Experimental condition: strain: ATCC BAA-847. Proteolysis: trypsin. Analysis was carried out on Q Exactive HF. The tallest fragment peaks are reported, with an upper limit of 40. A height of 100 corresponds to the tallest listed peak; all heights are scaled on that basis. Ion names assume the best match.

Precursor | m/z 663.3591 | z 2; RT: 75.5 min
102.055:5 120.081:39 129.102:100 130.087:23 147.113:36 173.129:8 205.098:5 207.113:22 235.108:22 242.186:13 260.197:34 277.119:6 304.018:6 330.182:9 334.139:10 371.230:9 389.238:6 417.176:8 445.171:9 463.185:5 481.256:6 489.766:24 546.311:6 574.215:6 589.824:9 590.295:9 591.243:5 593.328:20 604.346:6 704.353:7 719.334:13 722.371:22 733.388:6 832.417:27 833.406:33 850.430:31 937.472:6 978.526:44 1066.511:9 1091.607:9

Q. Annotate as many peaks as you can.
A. 147.113 = y1, 260.197 = y2, 389.238 = y3, 593.328 = y5, 722.371 = y6, 850.430 = y7, 978.526 = y8, 489.766 = y8(2+), 1091.607 = y9, 546.311 = y9(2+), 589.824 = y10(2+), 235.108 = b2, 604.346 = b5, 733.388 = b6, 937.472 = b8, 1066.511 = b9, 129.102 = y1-18, 130.087 = y1-17, 242.186 = y2-18, 371.230 = y3-18, 832.417 = y7-18, 833.406 = y7-17, 481.256 = y8-17(2+), 330.182 = b3-18, 207.113 = a2, 205.098 = int(GF), 277.119 = int(FE), 334.139 = int(EGF), 463.185 = int(EGFE), 102.055 = E immonium, 120.081 = F immonium

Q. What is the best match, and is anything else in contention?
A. FSIKQEGFELK
Confidence: high, 99%

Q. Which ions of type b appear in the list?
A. b2, b5, b6, b8 and b9.

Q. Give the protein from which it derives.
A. Biotin carboxyl carrier protein of acetyl-CoA carboxylase (HCBAA847_1763, A0AAI8QHQ4), residues 21 to 31; it is shared, with other genes numbering 1.

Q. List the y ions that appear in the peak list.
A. y1, y2, y3, y5, y6, y7, y8, y9 and y10.